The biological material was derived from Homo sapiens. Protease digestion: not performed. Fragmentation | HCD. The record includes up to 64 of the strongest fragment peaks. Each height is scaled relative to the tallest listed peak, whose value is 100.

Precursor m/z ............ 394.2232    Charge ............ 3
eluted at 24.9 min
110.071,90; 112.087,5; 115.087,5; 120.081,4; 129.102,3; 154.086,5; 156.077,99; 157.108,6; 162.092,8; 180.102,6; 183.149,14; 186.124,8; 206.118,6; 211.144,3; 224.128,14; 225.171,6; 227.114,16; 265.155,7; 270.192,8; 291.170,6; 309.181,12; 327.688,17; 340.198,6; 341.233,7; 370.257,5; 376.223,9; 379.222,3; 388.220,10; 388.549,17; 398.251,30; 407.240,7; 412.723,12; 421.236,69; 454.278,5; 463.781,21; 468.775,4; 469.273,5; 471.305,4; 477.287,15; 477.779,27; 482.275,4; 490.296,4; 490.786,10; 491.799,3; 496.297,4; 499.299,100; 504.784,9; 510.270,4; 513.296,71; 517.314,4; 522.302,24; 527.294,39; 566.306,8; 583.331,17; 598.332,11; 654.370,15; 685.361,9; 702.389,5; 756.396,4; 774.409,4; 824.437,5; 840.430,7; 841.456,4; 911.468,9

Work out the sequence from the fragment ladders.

A precursor at m/z 394.2232 with charge 3+ means a neutral mass of 1179.648 Da.

y ions, from the C-terminus, starting at water plus a proton (19.018):
y1 156.077: +137.059 = H
y2 227.114: +71.037 = A
y3 340.198: +113.084 = L/I
y4 496.297: +156.099 = R
y5 583.331: +87.034 = S
y6 654.370: +71.039 = A
y 840.430: +186.060 = possibly W, or A + D, or E + G
y 911.468: +71.038 = A
Remainder from the last y ion to MH+: 269.19 = possibly L/I + R

Starting from a proton (1.007), the b series reads from the N-terminus:
b2 270.192: +269.185 = possibly L/I + R
b3 341.233: +71.041 = A
b4 398.251: +57.018 = G
b5 527.294: +129.043 = E
b6 598.332: +71.038 = A
b7 685.361: +87.029 = S

That gives <269.185>AGEASRLAH; these steps do not settle the rest. Mass does not tell L from I, so L stands for either.

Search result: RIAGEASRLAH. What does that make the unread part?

- RI: calculated 269.185, observed 269.185
The peptide's calculated mass is 1179.647 Da.

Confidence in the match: confident, 99%
Identified fragments:
H immonium	110.071
R-NH3 immonium	112.087
y1	156.077
y2	227.114
b2	270.192
y6++	327.688
y3	340.198
b3	341.233
a4	370.257
p-H2O+++	388.220
p-NH3+++	388.549
b4	398.251
b8-NH3++	412.723
b8++	421.236
b9-H2O++	468.775
b9-H2O++ isotope	469.273
b9++	477.779
y4	496.297
a5	499.299
b10-NH3++	504.784
b5-NH3	510.270
b10++	513.296
b5	527.294
y5-NH3	566.306
y5	583.331
b6	598.332
y6	654.370
b7	685.361
b8-NH3	824.437
y8	840.430
y9	911.468